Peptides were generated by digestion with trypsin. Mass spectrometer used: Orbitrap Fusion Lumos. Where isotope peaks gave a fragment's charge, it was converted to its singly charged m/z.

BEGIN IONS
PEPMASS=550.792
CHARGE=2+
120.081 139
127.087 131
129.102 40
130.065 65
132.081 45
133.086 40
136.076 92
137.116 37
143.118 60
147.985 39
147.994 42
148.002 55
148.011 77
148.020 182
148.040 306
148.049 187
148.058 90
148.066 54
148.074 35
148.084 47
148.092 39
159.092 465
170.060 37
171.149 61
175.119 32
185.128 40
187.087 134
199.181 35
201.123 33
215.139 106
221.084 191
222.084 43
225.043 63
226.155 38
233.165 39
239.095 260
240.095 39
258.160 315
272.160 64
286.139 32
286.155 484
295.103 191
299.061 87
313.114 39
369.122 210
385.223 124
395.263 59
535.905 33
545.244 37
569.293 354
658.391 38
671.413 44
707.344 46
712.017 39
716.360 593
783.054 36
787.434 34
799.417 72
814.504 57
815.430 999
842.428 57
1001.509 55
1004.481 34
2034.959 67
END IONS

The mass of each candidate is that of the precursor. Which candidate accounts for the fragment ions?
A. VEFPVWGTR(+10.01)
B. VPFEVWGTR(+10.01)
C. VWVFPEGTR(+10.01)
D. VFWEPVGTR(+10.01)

Option: C; peptide: VWVFPEGTR(+10.01). Matches (b and y ions) = 2 for A, 2 for B, 7 for C and 2 for D.

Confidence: confident
Assigned peaks:
imm(F)	120.08
imm(W)	159.09
y1	185.13
a2	258.16
b2	286.16
b3	385.22
y5	569.29
y6	716.36
y7	815.43
y8	1001.51